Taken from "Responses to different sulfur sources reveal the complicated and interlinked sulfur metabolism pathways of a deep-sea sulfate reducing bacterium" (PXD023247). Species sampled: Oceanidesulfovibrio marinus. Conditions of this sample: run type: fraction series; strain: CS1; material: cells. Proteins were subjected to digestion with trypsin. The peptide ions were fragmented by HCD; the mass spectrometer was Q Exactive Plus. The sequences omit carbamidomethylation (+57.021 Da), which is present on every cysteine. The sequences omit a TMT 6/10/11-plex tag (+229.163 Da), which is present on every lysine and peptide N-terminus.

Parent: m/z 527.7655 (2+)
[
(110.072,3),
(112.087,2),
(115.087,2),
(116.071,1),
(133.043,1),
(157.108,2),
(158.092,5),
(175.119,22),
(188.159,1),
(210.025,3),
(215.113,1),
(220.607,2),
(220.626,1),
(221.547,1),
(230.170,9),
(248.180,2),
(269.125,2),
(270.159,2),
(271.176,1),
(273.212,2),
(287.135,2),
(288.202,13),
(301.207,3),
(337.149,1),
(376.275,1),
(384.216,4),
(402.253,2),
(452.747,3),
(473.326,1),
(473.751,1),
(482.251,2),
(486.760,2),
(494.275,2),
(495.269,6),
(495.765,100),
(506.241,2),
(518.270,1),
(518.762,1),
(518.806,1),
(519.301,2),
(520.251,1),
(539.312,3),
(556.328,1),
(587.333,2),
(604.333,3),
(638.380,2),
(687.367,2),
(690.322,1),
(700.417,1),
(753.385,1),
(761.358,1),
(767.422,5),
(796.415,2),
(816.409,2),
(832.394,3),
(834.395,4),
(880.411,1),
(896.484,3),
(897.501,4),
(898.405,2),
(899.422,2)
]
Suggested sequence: AM[Oxidation]TAMER
Assignment confidence: 65%
Alternative assignments: AMTAM[Oxidation]ER 25%
Measured neutral mass: 1053.516 Da
Fragment ions, taking the likeliest candidate:
immonium R-NH3: 112.087
y1-H2O: 157.108
y1-NH3: 158.092
y1: 175.119
intact tag: 230.170
a1: 273.212
y2-NH3: 287.135
b1: 301.207
precursor-CH4SO++: 495.765
y4: 506.241
precursor-H2O++: 518.762
b4-CH4SO: 556.328
b5-CH4SO: 687.367
y6-CH4SO: 690.322
b6-CH4SO: 816.409
b6: 880.411